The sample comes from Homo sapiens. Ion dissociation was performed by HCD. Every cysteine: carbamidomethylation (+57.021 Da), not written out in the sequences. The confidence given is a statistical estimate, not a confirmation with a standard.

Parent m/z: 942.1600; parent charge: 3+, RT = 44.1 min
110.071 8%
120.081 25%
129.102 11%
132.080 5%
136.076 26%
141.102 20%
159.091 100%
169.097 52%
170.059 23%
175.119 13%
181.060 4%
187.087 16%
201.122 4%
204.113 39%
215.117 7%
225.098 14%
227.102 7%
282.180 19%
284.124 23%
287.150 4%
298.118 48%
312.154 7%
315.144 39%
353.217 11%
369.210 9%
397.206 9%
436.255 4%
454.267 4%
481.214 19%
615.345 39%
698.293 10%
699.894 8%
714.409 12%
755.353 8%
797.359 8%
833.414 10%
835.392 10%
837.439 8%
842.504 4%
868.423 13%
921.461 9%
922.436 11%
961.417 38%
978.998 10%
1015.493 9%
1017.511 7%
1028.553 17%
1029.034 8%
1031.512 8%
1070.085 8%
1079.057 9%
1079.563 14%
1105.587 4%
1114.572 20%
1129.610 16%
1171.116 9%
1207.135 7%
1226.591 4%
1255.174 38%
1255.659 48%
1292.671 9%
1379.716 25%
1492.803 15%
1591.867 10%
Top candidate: WQPAIATVDSYVISYTGEKVPEITR selected as M+1 [90%]
Monoisotopic mass: 2822.4491 Da
Matched intensity: 55%
Cleavages seen: 14 of 24
From protein: Tenascin (TNC, P24821)
Location: 1819-1843
Species: Homo sapiens
Identified fragments: immonium Y 136.076, internal-PA-CO 141.102, immonium W 159.091, internal-PA 169.097, y1 175.119, internal-TV 201.122, internal-PE 227.102, internal-PAI 282.180, a2 287.150, b2-NH3 298.118, b2 315.144, internal-PAIA 353.217, internal-EKVP 454.267, y5 615.345, y6 714.409, y7 842.504, y17 2+ 978.998, y19 2+ 1079.057, y19 2+ M+1 1079.563, y20 2+ 1114.572, y10 1129.610, y21 2+ 1171.116, y23 2+ 1255.174, y11 1292.671, y12 1379.716, y13 1492.803, y14 1591.867